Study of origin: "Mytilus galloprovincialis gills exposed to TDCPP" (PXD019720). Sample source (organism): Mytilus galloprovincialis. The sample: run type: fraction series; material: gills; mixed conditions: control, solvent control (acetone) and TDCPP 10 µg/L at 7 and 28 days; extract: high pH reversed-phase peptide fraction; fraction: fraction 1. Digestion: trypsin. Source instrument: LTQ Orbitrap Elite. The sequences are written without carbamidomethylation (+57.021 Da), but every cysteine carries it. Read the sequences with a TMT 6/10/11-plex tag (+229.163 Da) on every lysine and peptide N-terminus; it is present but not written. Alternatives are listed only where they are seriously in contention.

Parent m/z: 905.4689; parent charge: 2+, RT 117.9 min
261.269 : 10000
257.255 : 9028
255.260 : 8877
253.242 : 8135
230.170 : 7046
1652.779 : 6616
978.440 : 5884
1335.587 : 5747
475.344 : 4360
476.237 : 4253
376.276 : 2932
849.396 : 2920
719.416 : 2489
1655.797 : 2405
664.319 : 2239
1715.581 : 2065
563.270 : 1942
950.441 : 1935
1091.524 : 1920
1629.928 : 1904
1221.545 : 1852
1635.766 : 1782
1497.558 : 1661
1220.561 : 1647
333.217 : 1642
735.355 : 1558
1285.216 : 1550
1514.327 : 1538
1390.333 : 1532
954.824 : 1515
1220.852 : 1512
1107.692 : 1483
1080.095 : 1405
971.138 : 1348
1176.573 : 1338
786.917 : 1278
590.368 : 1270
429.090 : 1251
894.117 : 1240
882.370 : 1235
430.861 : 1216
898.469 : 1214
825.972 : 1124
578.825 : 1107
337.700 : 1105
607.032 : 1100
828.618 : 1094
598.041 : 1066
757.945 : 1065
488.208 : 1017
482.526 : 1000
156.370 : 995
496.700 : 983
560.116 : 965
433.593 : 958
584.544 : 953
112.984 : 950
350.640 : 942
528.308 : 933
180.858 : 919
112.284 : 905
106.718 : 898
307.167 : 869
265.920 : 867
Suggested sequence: MDSTANEIEDVK 0.99
Mods: only the fixed ones; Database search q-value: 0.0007; Order not shown by the fragments: M1-D2
Identified fragments:
261.269 : 10000 "?"
257.255 : 9028 "?"
255.260 : 8877 "?"
253.242 : 8135 "?"
230.170 : 7046 "intact tag"
1652.779 : 6616 "?"
978.440 : 5884 "b7"
1335.587 : 5747 "b10"
475.344 : 4360 "y2"
476.237 : 4253 "b2"
376.276 : 2932 "y1"
849.396 : 2920 "b6"
719.416 : 2489 "y4"
1655.797 : 2405 "?"
664.319 : 2239 "b4"
1715.581 : 2065 "?"
563.270 : 1942 "b3"
950.441 : 1935 "a7"
1091.524 : 1920 "b8"
1629.928 : 1904 "?"
1221.545 : 1852 "?"
1635.766 : 1782 "?"
1497.558 : 1661 "?"
1220.561 : 1647 "b9"
333.217 : 1642 "a1"
735.355 : 1558 "b5"
1285.216 : 1550 "?"
1514.327 : 1538 "?"
1390.333 : 1532 "?"
954.824 : 1515 "?"
1220.852 : 1512 "?"
1107.692 : 1483 "?"
1080.095 : 1405 "?"
971.138 : 1348 "?"
1176.573 : 1338 "?"
786.917 : 1278 "?"
590.368 : 1270 "y3"
429.090 : 1251 "?"
894.117 : 1240 "?"
882.370 : 1235 "?"
430.861 : 1216 "?"
898.469 : 1214 "?"
825.972 : 1124 "?"
578.825 : 1107 "?"
337.700 : 1105 "?"
607.032 : 1100 "?"
828.618 : 1094 "?"
598.041 : 1066 "?"
757.945 : 1065 "?"
488.208 : 1017 "?"
482.526 : 1000 "?"
156.370 : 995 "?"
496.700 : 983 "?"
560.116 : 965 "?"
433.593 : 958 "?"
584.544 : 953 "?"
112.984 : 950 "?"
350.640 : 942 "?"
528.308 : 933 "?"
180.858 : 919 "?"
112.284 : 905 "?"
106.718 : 898 "?"
307.167 : 869 "?"
265.920 : 867 "?"